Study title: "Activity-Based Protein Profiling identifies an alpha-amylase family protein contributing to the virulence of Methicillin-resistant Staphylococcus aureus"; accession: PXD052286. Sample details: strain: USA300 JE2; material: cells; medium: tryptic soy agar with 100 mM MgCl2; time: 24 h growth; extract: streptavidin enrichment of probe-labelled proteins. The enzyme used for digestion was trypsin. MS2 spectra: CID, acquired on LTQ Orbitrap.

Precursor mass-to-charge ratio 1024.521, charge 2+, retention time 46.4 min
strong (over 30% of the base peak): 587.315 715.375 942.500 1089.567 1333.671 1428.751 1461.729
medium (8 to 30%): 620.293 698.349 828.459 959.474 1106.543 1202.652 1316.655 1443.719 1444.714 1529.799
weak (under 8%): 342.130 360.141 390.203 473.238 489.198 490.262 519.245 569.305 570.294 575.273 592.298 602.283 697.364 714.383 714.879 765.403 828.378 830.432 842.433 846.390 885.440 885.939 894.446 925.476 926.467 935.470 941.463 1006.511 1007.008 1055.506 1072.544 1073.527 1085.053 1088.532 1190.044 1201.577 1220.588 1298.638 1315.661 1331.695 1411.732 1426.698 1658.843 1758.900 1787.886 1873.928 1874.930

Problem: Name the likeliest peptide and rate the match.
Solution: FIEETPELFNIQPSLDR (0.99)

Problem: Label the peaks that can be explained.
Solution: 1428.751: y12+; 587.315: y5+; 1461.729: b12+; 715.375: y6+; 942.500: y8+; 1089.567: y9+; 1333.671: b11+; 1444.714: b12-NH3+; 1106.543: b9+; 959.474: b8+; 1529.799: y13+; 1443.719: b12-H2O+; 698.349: y6-NH3+; 620.293: b5+; 828.459: y7+; 1316.655: b11-NH3+; 1202.652: y10+; 1315.661: b11-H2O+; 941.463: b8-H2O+; 1088.532: b9-H2O+; 1220.588: b10+; 602.283: b5-H2O+; 894.446: y15++; 697.364: y6-H2O+; 714.879: y12++; 846.390: b7+; 1658.843: y14+; 765.403: y13++; 1331.695: y11+; 885.939: y15-NH3++; 1411.732: y12-NH3+; 828.378: b7-H2O+; 592.298: a5+; 569.305: y5-H2O+; 1874.930: b16+ isotope; 519.245: b4+; 1758.900: b15+; 490.262: y4+; 1873.928: b16+; 885.440: y15-H2O++; 360.141: int EET; 1072.544: y9-NH3+; 342.130: int EET-H2O; 1787.886: y15+; 473.238: y4-NH3+; 570.294: y5-NH3+; 390.203: b3+; 714.383: int PELFNI; 925.476: y8-NH3+

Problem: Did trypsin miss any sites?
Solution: Missed cleavages: none.

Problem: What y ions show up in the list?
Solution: y4, y5, y6, y7, y8, y9, y10, y11, y12, y13, y14 and y15.

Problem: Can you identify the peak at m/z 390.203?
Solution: That's b3+ at m/z 390.203, in other words the first 3 residues (FIE), charge 1+.

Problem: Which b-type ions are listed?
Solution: b3, b4, b5, b7, b8, b9, b10, b11, b12, b15 and b16.